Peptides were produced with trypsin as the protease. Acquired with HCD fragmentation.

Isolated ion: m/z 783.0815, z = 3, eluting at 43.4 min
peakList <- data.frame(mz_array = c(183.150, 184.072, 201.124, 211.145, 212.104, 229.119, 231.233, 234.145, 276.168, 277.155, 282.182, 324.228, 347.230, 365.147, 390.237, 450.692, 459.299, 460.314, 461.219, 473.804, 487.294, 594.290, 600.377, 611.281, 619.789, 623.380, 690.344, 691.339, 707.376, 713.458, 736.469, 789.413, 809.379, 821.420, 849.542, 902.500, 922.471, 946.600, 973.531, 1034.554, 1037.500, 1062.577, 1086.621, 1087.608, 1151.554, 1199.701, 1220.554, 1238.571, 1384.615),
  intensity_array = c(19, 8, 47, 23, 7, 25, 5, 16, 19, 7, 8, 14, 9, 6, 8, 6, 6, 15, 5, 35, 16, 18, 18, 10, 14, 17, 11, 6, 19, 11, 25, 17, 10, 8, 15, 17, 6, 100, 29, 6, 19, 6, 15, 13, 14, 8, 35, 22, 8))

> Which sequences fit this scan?
DIVEHINTDNSYPLLYLLSK (prob. 0.99)

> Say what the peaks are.
m/z 234.145: y2
m/z 347.230: y3
m/z 460.314: y4
m/z 623.380: y5
m/z 736.469: y6
m/z 849.542: y7
m/z 946.600: y8
m/z 473.804: y8^2
m/z 229.119: b2
m/z 594.290: b5
m/z 707.376: b6
m/z 821.420: b7
m/z 922.471: b8
m/z 1037.500: b9
m/z 1238.571: b11
m/z 619.789: b11^2
m/z 1220.554: b11-H2O
m/z 611.281: b11-NH3^2
m/z 1384.615: b12-NH3
m/z 201.124: a2
m/z 183.150: int(PL-CO)
m/z 211.145: int(PL)
m/z 277.155: int(LY)
m/z 324.228: int(PLL)
m/z 365.147: int(NSY)
m/z 390.237: int(LLY)
m/z 487.294: int(YPLL)
m/z 600.377: int(PLLYL)
m/z 713.458: int(PLLYLL)